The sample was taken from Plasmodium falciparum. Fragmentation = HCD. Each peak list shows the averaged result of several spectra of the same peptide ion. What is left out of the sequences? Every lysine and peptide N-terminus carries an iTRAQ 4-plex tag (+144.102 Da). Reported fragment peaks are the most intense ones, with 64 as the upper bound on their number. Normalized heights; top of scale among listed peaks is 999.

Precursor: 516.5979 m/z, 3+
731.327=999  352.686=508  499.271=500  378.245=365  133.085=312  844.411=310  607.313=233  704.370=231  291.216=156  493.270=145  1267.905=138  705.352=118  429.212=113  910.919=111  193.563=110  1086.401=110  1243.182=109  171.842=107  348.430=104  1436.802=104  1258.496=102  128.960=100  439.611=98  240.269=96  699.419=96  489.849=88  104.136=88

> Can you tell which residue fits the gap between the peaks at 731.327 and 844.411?
Observed difference: 113.084. Matching residue: leucine or isoleucine (L/I). Residue mass: 113.084.

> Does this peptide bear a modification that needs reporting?
No.

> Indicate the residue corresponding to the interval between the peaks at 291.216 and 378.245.
gap=87.029; residue=serine (S); residue mass=87.032

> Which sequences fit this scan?
EINDDLPNDSK (99%)

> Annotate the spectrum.
* 291.216 = y1
* 352.686 = y5^2
* 378.245 = y2
* 493.270 = y3
* 607.313 = y4
* 704.370 = y5
* 731.327 = b5
* 844.411 = b6

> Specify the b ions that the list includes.
b5 and b6.

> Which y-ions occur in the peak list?
y1, y2, y3, y4 and y5.

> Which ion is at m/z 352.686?
The identity of the m/z 352.686 peak is y5^2: the last 5 residues (PNDSK), charge 2+.